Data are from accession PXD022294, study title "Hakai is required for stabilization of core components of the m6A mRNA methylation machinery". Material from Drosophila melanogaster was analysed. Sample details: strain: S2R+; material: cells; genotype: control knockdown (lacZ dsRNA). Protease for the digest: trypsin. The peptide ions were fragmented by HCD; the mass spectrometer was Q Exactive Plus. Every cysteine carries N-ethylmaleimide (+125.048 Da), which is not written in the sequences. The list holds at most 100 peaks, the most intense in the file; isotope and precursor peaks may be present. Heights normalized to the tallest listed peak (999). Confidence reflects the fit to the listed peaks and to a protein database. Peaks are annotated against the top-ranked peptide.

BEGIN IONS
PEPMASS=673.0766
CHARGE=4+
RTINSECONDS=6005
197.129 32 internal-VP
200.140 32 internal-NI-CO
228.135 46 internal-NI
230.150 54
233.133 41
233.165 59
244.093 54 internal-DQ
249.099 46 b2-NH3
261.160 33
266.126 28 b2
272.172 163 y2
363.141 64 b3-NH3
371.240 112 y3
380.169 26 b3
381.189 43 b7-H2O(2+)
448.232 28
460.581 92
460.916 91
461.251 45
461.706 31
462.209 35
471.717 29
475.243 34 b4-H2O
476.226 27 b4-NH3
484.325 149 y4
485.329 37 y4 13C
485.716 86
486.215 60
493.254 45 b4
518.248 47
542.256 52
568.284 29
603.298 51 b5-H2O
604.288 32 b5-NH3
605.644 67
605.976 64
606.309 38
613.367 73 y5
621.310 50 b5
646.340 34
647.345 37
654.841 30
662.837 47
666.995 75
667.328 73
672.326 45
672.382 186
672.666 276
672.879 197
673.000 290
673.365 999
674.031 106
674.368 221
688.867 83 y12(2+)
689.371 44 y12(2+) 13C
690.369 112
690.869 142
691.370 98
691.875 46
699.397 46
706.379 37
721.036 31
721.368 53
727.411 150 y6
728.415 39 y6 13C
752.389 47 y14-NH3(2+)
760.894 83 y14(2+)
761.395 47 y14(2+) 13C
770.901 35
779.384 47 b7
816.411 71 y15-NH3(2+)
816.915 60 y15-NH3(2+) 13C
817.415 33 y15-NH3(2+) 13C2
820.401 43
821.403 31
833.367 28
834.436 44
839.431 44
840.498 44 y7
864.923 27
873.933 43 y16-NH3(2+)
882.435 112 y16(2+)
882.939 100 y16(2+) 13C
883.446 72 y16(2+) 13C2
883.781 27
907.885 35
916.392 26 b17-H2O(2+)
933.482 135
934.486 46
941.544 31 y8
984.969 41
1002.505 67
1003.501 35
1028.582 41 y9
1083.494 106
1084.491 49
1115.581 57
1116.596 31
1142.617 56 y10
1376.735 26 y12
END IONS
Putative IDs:
1. QHNIQTGM(ox)DQGSPHNSTLNELVPR [firm, 99%]
Modifications: oxidation on M8
Molecular formula: C110H177N37O40S
Intensity explained: 32%
Protein match: Nuclear pore complex protein Nup98-Nup96 (Nup98-96, Q9VCH5)
Observed mass: 2688.277 Da
Residues whose order the peaks leave open: Q1-H2, T6-G7, D9-Q10, G11-S12, P13-H14, P23-R24